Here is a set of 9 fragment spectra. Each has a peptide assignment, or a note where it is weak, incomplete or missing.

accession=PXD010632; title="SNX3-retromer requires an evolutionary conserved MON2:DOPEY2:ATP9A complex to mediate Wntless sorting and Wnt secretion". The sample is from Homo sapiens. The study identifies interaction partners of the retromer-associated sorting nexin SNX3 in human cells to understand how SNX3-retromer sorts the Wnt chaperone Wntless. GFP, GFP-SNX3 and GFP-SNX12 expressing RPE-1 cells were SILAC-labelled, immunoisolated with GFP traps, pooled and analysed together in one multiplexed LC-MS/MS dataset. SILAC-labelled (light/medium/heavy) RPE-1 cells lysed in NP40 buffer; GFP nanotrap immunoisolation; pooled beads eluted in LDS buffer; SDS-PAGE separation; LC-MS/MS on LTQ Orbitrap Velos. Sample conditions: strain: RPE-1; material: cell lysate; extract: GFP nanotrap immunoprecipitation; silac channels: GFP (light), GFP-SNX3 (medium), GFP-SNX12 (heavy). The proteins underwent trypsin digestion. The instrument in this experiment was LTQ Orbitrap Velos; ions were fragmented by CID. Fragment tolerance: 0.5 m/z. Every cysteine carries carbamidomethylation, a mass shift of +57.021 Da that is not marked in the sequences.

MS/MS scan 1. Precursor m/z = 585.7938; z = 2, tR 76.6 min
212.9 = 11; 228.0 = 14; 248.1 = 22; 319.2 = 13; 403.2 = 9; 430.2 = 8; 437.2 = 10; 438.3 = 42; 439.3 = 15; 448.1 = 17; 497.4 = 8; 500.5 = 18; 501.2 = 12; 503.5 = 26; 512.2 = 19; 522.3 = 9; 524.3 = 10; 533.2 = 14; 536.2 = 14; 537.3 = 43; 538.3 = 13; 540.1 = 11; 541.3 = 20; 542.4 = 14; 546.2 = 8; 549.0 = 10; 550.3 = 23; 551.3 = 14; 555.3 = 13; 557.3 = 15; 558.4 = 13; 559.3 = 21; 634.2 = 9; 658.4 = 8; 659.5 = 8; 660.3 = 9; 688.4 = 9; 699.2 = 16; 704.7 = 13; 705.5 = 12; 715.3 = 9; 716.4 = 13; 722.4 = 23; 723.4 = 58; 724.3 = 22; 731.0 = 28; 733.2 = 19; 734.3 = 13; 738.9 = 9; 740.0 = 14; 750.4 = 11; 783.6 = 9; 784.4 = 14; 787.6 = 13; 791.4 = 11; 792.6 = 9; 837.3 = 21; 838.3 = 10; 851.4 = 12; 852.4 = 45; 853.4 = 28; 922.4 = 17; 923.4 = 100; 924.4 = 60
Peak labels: 438.3 = y4, 537.3 = y5, 723.4 = y6, 852.4 = y7, 923.4 = y8, 248.1 = b2, 319.2 = b3, 448.1 = b4, 634.2 = b5, 733.2 = b6, 439.3 = y4+i, 538.3 = y5+i, 724.3 = y6+i, 853.4 = y7+i, 924.4 = y8+i
Interpretation: SCAEWVSLSK[Label:2H(4)] [99%]
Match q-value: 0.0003
Species: Homo sapiens
Observed mass: 1169.573 Da
Order not fixed by the main ion series: S1-C2, S7-K10

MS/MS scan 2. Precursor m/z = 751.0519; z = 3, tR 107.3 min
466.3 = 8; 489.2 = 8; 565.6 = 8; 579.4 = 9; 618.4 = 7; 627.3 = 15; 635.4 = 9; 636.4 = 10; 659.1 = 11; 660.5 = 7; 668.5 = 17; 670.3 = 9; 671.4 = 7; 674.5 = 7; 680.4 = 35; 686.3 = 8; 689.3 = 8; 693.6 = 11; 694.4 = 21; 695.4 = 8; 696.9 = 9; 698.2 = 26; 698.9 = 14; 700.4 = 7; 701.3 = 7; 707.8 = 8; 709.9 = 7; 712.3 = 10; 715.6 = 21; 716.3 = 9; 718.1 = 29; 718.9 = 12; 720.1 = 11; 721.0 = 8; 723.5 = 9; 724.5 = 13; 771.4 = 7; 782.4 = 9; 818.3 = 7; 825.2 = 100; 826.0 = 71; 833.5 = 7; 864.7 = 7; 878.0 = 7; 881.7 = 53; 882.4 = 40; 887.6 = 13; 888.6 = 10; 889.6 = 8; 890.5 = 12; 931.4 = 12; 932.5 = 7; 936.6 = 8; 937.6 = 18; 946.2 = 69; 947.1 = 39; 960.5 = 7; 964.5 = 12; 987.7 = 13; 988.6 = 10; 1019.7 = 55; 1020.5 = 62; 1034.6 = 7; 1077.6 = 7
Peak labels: 627.3 = y5, 931.4 = y8, 466.3 = y8^2, 694.4 = y12^2, 825.2 = y14^2, 881.7 = y15^2, 946.2 = y16^2, 1019.7 = y17^2, 489.2 = b4, 689.3 = b12^2, 724.5 = y6-18, 960.5 = b8-18, 680.4 = y17^3 or b12-18^2, 932.5 = y8+i
Interpretation: VIM[Oxidation]ELFDNDQVGK[Label:2H(4)]DEFLGR[Label:13C(6)] [70%] / something else [30%]
Observed mass: 2250.134 Da

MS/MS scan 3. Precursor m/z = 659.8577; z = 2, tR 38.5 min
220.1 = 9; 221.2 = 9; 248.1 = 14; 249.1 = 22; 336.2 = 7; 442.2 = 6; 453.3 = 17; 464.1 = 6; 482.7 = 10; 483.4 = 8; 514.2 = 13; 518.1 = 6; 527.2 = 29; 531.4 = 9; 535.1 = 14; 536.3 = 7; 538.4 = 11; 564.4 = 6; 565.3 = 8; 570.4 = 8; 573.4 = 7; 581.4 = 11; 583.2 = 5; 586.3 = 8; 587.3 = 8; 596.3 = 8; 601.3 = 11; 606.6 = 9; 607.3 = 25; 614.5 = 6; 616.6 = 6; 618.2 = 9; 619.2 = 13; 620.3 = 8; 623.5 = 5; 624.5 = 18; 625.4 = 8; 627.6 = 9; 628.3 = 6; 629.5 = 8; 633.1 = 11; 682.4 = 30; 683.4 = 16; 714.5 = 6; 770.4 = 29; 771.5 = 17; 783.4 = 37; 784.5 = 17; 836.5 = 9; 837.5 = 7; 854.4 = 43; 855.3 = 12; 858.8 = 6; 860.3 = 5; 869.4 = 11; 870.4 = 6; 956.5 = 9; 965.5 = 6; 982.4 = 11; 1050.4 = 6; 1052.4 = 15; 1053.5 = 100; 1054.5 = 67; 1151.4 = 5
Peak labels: 442.2 = y3, 570.4 = y4, 770.4 = y6, 869.4 = y7, 956.5 = y8, 1053.5 = y9, 527.2 = y9^2, 248.1 = b2-18, 249.1 = b2-17, 531.4 = b5-18, 618.2 = b6-18, 619.2 = b6-17, 860.3 = b8-17, 1151.4 = b10-17, 771.5 = y6+i, 870.4 = y7+i, 1054.5 = y9+i
Interpretation: QHPSVSLQQYK[Label:2H(4)] [99%]
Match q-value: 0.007
Species: Homo sapiens
Observed mass: 1317.701 Da
Order not fixed by the main ion series: Q1-H2, S6-L7, Q9-K11

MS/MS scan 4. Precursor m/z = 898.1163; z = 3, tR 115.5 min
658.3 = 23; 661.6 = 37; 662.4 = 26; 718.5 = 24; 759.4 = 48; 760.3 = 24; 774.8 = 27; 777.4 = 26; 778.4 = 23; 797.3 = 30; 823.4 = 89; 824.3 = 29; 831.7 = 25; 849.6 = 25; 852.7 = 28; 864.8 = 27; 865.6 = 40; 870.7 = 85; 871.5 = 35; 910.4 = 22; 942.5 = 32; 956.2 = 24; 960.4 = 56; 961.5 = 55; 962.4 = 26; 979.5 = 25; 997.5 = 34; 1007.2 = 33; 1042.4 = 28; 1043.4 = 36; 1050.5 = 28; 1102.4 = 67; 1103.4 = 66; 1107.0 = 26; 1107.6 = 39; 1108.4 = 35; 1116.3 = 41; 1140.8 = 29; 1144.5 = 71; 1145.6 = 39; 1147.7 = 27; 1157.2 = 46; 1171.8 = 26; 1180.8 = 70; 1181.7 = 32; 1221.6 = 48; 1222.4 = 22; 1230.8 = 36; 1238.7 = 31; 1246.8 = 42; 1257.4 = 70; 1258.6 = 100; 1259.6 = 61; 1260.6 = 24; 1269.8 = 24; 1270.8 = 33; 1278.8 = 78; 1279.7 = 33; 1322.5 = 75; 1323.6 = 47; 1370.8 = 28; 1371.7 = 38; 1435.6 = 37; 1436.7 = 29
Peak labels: 823.4 = y6, 960.4 = y7, 1221.6 = y9, 1322.5 = y10, 1435.6 = y11, 718.5 = y11^2, 774.8 = y12^2, 1116.3 = y18^2, 1180.8 = y19^2, 1278.8 = y21^2, 852.7 = y21^3, 797.3 = b7, 910.4 = b8, 997.5 = b9, 1144.5 = b10, 1370.8 = b12, 1050.5 = b18^2, 1107.0 = y18-18^2, 979.5 = b9-18, 1269.8 = b21^2 or y21-18^2, 824.3 = y6+i, 1145.6 = b10+i, 1222.4 = y9+i, 1323.6 = y10+i, 1436.7 = y11+i
Interpretation: K[Label:13C(6)15N(2)]PVEGYDISFLITNFHTEQM[Oxidation]YK[Label:13C(6)15N(2)] [99%]
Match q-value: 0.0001
Species: Homo sapiens
Observed mass: 2691.327 Da
Order not fixed by the main ion series: P2-V3, G5-D7, N14-F15, T17-E18, Q19-K22

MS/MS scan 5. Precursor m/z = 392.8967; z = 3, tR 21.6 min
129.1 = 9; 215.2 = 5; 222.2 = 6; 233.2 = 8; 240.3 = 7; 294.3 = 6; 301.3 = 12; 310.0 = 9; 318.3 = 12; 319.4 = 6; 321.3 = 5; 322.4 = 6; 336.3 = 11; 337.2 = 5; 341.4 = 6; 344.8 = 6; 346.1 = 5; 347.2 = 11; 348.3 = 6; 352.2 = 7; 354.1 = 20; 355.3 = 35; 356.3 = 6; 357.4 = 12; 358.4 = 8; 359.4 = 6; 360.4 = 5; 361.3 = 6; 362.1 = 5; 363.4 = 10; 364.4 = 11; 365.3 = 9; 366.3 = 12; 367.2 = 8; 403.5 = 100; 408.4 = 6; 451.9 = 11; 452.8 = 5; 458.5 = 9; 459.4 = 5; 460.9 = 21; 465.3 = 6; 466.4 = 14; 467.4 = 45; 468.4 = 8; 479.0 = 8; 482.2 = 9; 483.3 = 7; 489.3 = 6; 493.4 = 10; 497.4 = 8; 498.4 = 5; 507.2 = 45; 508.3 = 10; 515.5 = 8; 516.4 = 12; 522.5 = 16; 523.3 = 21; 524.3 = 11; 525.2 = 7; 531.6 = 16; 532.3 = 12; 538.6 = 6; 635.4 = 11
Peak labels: 522.5 = b4, 635.4 = b5, 318.3 = b5^2, 347.2 = b6^2, 403.5 = b7^2, 215.2 = a2, 467.4 = y8^2 or y4-18
Interpretation: EIR[Label:13C(6)15N(4)]LIGNESK[Label:13C(6)15N(2)] [85%] / something else [15%]
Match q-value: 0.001
Species: Homo sapiens
Observed mass: 1175.668 Da
Order not fixed by the main ion series: E1-L4, E8-K10

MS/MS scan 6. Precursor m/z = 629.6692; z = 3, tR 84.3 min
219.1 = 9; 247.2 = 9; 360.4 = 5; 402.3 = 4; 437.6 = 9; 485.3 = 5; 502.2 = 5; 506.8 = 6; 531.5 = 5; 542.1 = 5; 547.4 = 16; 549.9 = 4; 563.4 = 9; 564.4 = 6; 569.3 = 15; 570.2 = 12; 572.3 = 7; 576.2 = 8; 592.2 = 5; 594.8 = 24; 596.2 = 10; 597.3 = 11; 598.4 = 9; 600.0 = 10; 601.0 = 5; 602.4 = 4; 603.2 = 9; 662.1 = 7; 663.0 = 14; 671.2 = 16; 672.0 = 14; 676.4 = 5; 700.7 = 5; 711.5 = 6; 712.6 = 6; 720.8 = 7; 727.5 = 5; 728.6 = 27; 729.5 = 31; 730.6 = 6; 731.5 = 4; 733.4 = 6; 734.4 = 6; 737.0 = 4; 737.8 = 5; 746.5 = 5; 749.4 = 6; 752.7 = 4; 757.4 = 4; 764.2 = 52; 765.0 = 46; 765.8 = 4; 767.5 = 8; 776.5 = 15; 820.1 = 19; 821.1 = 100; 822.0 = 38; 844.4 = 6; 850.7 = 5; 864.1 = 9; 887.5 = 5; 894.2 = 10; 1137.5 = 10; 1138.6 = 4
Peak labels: 402.3 = y6^2, 502.2 = y8^2, 671.2 = y11^2, 728.6 = y12^2, 764.2 = y13^2, 821.1 = y14^2, 247.2 = b2, 360.4 = b3, 219.1 = a2
Interpretation: VFLADQPIEAPEEPR[Label:13C(6)15N(4)]R[Label:13C(6)15N(4)] [99%]
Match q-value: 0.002
Species: Homo sapiens
Observed mass: 1885.986 Da
Order not fixed by the main ion series: V1-F2, Q6-I8, E9-A10, P11-R16

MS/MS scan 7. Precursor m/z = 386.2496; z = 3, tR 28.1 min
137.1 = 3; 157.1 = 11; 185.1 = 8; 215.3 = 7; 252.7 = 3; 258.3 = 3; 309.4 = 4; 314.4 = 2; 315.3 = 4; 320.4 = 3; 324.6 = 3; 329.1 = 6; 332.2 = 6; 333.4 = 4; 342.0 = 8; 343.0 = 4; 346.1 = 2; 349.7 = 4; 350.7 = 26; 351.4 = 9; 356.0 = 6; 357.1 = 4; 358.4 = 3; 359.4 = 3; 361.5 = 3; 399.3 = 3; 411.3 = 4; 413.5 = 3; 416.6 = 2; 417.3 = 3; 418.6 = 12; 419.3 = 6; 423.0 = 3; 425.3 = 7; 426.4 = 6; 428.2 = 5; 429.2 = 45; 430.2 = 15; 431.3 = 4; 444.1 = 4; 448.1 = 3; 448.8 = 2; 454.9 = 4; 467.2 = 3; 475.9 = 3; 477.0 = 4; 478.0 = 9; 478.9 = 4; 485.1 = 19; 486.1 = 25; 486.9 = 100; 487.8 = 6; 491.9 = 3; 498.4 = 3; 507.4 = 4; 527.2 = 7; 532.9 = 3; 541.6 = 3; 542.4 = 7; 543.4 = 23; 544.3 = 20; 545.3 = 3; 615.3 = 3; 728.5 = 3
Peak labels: 332.2 = y2, 429.2 = y3, 542.4 = y4, 418.6 = y6^2, 543.4 = y8^2, 615.3 = b5, 728.5 = b6, 157.1 = a2, 185.1 = y1 or b2, 478.0 = b8-18^2 or y7-18^2, 486.9 = y7^2 or b8^2, 430.2 = y3+i
Interpretation: ALK[Label:13C(6)15N(2)]R[Label:13C(6)15N(4)]QLPFR[Label:13C(6)15N(4)] [99%]
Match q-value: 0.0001
Species: Homo sapiens
Observed mass: 1155.727 Da
Order not fixed by the main ion series: L2-K3, R4-Q5, F8-R9

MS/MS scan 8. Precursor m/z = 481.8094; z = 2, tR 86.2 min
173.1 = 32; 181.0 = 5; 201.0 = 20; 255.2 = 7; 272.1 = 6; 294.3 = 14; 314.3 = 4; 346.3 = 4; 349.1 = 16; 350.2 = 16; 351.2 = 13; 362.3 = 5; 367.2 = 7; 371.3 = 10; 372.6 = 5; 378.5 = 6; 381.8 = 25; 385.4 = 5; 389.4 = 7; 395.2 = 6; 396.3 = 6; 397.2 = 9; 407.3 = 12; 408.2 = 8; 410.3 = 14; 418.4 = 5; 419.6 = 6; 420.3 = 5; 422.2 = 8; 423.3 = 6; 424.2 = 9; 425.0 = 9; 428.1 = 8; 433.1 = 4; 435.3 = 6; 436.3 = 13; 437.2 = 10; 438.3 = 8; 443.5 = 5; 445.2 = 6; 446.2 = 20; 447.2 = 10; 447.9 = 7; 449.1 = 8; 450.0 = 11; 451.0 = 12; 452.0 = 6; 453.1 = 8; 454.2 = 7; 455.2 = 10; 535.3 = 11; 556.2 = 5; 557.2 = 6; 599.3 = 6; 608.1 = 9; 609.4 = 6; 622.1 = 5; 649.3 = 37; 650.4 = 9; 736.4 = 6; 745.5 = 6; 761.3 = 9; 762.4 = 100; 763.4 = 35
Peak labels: 181.0 = y1, 407.3 = y3, 535.3 = y4, 649.3 = y5, 762.4 = y6, 381.8 = y6^2, 201.0 = b2, 314.3 = b3, 428.1 = b4, 556.2 = b5, 745.5 = y6-17, 173.1 = a2, 650.4 = y5+i, 763.4 = y6+i
Interpretation: TVLNQILR[Label:13C(6)] [99%]
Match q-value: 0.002
Species: Homo sapiens
Observed mass: 961.604 Da
Order not fixed by the main ion series: T1-V2

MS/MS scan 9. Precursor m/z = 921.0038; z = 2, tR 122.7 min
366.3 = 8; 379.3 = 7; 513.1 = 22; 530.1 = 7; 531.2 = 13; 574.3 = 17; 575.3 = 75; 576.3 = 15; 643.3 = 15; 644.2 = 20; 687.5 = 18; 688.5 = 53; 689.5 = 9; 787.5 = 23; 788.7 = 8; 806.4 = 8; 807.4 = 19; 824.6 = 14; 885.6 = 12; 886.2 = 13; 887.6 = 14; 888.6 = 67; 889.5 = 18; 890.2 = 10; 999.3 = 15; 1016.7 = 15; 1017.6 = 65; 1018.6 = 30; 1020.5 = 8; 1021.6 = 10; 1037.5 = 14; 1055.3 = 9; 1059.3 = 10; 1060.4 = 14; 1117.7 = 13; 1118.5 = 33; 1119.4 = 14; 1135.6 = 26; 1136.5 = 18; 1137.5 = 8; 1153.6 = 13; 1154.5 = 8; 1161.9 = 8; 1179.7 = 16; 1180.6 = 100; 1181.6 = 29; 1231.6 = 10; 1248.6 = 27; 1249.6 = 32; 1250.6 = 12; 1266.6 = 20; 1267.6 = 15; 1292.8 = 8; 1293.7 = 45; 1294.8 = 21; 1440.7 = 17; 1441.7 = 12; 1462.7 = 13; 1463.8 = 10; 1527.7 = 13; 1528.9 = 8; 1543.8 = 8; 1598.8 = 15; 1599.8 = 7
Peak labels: 379.3 = y3, 575.3 = y5, 688.5 = y6, 787.5 = y7, 888.6 = y8, 1017.6 = y9, 1180.6 = y10, 1293.7 = y11, 1440.7 = y12, 1527.7 = y13, 1598.8 = y14, 1153.6 = b10, 1266.6 = b11, 1462.7 = b13, 530.1 = b5-18, 531.2 = b5-17, 643.3 = b6-18, 644.2 = b6-17, 806.4 = b7-18, 807.4 = b7-17, 1037.5 = b9-17, 1135.6 = b10-18, 1248.6 = b11-18, 1249.6 = b11-17, 1543.8 = b14-18, 576.3 = y5+i, 689.5 = y6+i, 788.7 = y7+i, 889.5 = y8+i, 1018.6 = y9+i, 1154.5 = b10+i, 1181.6 = y10+i, 1250.6 = b11-17+i, 1267.6 = b11+i, 1294.8 = y11+i, 1441.7 = y12+i, 1463.8 = b13+i, 1528.9 = y13+i, 1599.8 = y14+i
Interpretation: QNASFLYETVLPVVEK[Label:2H(4)] [99%]
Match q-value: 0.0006
Species: Homo sapiens
Observed mass: 1839.993 Da
Order not fixed by the main ion series: Q1-N2, P12-V13, V14-K16